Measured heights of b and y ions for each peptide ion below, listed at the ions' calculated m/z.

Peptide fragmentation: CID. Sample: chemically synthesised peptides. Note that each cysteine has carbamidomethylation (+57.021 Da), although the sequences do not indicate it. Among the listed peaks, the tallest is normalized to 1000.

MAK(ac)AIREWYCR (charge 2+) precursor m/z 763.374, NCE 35
335.1496   70 "y2+"
357.2100   20 "b6++"
373.1904   530 "b3+"
407.1711   20 "y5++"
421.7313   10 "b7++"
444.2275   140 "b4+"
485.2216   20 "y6++"
498.2129   210 "y3+"
514.7709   20 "b8++"
541.7637   90 "y7++"
557.3116   110 "b5+"
577.2822   80 "y8++"
596.3026   40 "b9++"
662.3350   90 "y9++"
676.3179   40 "b10++"
684.2922   1000 "y4+"
697.8535   80 "y10++"
713.4127   280 "b6+"
813.3348   490 "y5+"
842.4553   660 "b7+"
969.4360   50 "y6+"
1028.5345   460 "b8+"
1082.5200   30 "y7+"
1153.5571   10 "y8+"
1191.5979   580 "b9+"
1323.6626   90 "y9+"
1351.6285   320 "b10+"

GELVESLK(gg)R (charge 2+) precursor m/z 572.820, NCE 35
175.1190   40 "y1+"
187.0713   70 "b2+"
300.1554   390 "b3+"
399.2238   200 "b4+"
417.2568   250 "y2+"
423.2456   90 "y6++"
479.7876   420 "y7++"
528.2664   110 "b5+"
530.3409   150 "y3+"
544.3090   70 "y8++"
615.2985   40 "b6+"
617.3729   540 "y4+"
728.3825   130 "b7+"
746.4155   1000 "y5+"
845.4839   360 "y6+"
958.5680   50 "y7+"
970.5204   130 "b8+"

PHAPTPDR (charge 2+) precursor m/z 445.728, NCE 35
175.1190   70 "y1+"
235.1190   1000 "b2+"
306.1561   230 "b3+"
328.6718   10 "y6++"
387.1987   30 "y3+"
397.2012   320 "y7++"
403.2088   30 "b4+"
504.2565   20 "b5+"
585.2991   890 "y5+"
656.3362   770 "y6+"
716.3362   100 "b7+"

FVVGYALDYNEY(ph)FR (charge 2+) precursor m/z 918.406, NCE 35
322.1874   50 "y2+"
346.2125   60 "b3+"
403.2340   50 "b4+"
565.2170   210 "y3+"
566.2973   140 "b5+"
637.3344   260 "b6+"
694.2596   100 "y4+"
717.2923   40 "y10++"
745.8030   220 "y11++"
750.4185   440 "b7+"
795.3372   940 "y12++"
808.3026   450 "y5+"
844.8715   130 "y13++"
865.4454   480 "b8+"
971.3658   600 "y6+"
1028.5088   240 "b9+"
1086.3928   1000 "y7+"
1142.5516   80 "b10+"
1199.4769   630 "y8+"
1270.5140   700 "y9+"
1271.5942   590 "b11+"
1433.5773   140 "y10+"
1490.5988   340 "y11+"
1514.6239   40 "b12+"
1589.6672   30 "y12+"
1661.6924   60 "b13+"

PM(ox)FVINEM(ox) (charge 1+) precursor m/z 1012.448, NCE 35
295.0958   20 "y2+"
392.1638   260 "b3+"
409.1388   70 "y3+"
491.2323   660 "b4+"
522.2228   190 "y4+"
604.3163   850 "b5+"
621.2913   70 "y5+"
718.3593   360 "b6+"
768.3597   150 "y6+"
847.4019   1000 "b7+"
915.3951   20 "y7+"

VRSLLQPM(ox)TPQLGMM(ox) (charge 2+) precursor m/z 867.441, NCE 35
354.1152   30 "y3+"
456.2929   20 "b4+"
467.1992   40 "y4+"
569.3770   140 "b5+"
570.3157   20 "b10++"
690.8870   20 "b12++"
692.3106   220 "y6+"
697.4355   1000 "b6+"
719.3978   30 "b13++"
784.9180   210 "b14++"
793.3583   50 "y7+"
794.4883   30 "b7+"
941.5237   60 "b8+"
1037.4464   840 "y9+"
1042.5714   210 "b9+"
1165.5050   100 "y10+"
1267.6827   60 "b11+"
1278.5891   20 "y11+"
1380.7667   110 "b12+"
1437.7882   20 "b13+"
1478.7052   20 "y13+"
1568.8287   10 "b14+"

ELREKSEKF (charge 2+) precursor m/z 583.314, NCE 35
294.1812   70 "y2+"
372.2060   20 "b6++"
384.2003   20 "y6++"
423.2238   20 "y3+"
436.7273   150 "b7++"
500.7747   1000 "b8++"
510.2558   210 "y4+"
518.7929   300 "y8++"
528.2776   90 "b4+"
638.3508   20 "y5+"
656.3726   40 "b5+"
743.4046   50 "b6+"
872.4472   150 "b7+"

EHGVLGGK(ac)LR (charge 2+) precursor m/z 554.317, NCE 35
175.1190   30 "y1+"
267.1088   270 "b2+"
268.6450   10 "b5++"
288.2030   40 "y2+"
324.1302   90 "b3+"
421.2664   10 "y8++"
423.1987   220 "b4+"
458.3085   30 "y3+"
489.7958   180 "y9++"
515.3300   160 "y4+"
536.2827   670 "b5+"
572.3515   910 "y5+"
593.3042   60 "b6+"
650.3256   10 "b7+"
685.4355   1000 "y6+"
784.5040   80 "y7+"
820.4312   30 "b8+"
841.5254   880 "y8+"
933.5153   30 "b9+"

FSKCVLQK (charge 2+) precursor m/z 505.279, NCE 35
147.1128   50 "y1+"
235.1077   40 "b2+"
244.1656   40 "y4++"
262.1203   10 "b4++"
275.1714   480 "y2+"
324.1809   20 "y5++"
368.1965   60 "b6++"
388.2554   120 "y3+"
431.7444   90 "y7++"
432.2258   30 "b7++"
487.3239   770 "y4+"
523.2333   10 "b4+"
622.3018   140 "b5+"
647.3545   20 "y5+"
735.3858   1000 "b6+"
862.4815   60 "y7+"
863.4444   70 "b7+"

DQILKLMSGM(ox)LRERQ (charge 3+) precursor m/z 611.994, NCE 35
244.0928   303 "b2+"
303.1775   36 "y2+"
357.1768   232 "b3+"
453.2347   54 "y7++"
465.2599   18 "b8++"
470.2609   54 "b4+"
496.7507   54 "y8++"
562.2710   411 "y9++"
567.2883   36 "b10++"
588.3212   36 "y4+"
598.3559   18 "b5+"
618.8130   250 "y10++"
682.8605   393 "y11++"
711.4399   54 "b6+"
739.4025   1000 "y12++"
766.4022   71 "b13++"
795.9446   536 "y13++"
844.4528   89 "b14++"
929.5125   18 "b8+"

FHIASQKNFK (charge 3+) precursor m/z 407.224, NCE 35
147.1128   40 "y1+"
268.6632   60 "y4++"
278.6476   10 "b5++"
285.1346   620 "b2+"
294.1812   40 "y2+"
332.6925   10 "y5++"
342.6768   20 "b6++"
376.2085   130 "y6++"
398.2187   280 "b3+"
411.7271   50 "y7++"
463.7458   40 "b8++"
468.2691   1000 "y8++"
469.2558   480 "b4+"
536.3191   430 "y4+"
537.2800   370 "b9++"
556.2878   30 "b5+"
664.3777   10 "y5+"
684.3464   30 "b6+"
751.4097   50 "y6+"
822.4468   40 "y7+"

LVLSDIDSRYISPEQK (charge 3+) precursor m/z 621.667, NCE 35
213.1598   40 "b2+"
500.2771   30 "b9++"
501.2667   10 "y4+"
528.3028   20 "b5+"
554.2933   50 "y9++"
581.8088   20 "b10++"
588.2988   50 "y5+"
611.8068   20 "y10++"
638.3508   30 "b11++"
668.3488   30 "y11++"
681.8668   20 "b12++"
701.3828   20 "y6+"
725.8622   50 "y12++"
756.4138   20 "b7+"
769.3783   100 "y13++"
825.9203   1000 "y14++"
864.4462   10 "y7+"
875.4545   30 "y15++"
999.5469   10 "b9+"
1162.6102   10 "b10+"

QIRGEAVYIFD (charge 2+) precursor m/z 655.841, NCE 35
281.1132   400 "y2+"
394.1973   110 "y3+"
398.2510   20 "b3+"
459.2456   250 "b8++"
515.7877   920 "b9++"
557.2606   330 "y4+"
584.3151   120 "b5+"
589.3218   970 "b10++"
591.8113   10 "y10++"
727.3661   20 "y6+"
754.4206   490 "b7+"
917.4839   430 "b8+"
1030.5680   1000 "b9+"
1069.5312   10 "y9+"